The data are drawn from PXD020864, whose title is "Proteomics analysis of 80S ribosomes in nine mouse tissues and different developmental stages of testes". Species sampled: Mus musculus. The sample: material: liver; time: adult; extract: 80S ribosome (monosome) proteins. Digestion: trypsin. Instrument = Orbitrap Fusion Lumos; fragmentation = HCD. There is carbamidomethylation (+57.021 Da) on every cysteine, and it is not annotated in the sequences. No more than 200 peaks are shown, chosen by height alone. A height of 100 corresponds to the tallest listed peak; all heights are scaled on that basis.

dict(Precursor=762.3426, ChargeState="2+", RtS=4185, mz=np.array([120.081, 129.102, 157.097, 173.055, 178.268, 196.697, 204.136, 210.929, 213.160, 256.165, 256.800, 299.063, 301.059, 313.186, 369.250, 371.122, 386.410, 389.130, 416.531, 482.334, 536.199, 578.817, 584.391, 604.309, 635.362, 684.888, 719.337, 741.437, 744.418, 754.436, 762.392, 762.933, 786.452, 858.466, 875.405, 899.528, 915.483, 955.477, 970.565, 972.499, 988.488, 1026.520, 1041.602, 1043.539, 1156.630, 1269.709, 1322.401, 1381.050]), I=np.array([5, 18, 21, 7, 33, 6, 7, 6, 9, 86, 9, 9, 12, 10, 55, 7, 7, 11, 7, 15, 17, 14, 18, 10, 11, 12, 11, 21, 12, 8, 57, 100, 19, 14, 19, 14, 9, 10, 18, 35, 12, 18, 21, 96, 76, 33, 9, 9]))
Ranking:
- [Carbamyl]-ESEFLLNSCPER (confidence 40%)
Neutral mass: 1522.671 Da
Assigned peaks: 875.405 y(7), 536.199 b(4), 988.488 y(8), 389.130 b(3), 371.122 b(3)-18, 173.055 b(1), 120.081 F immonium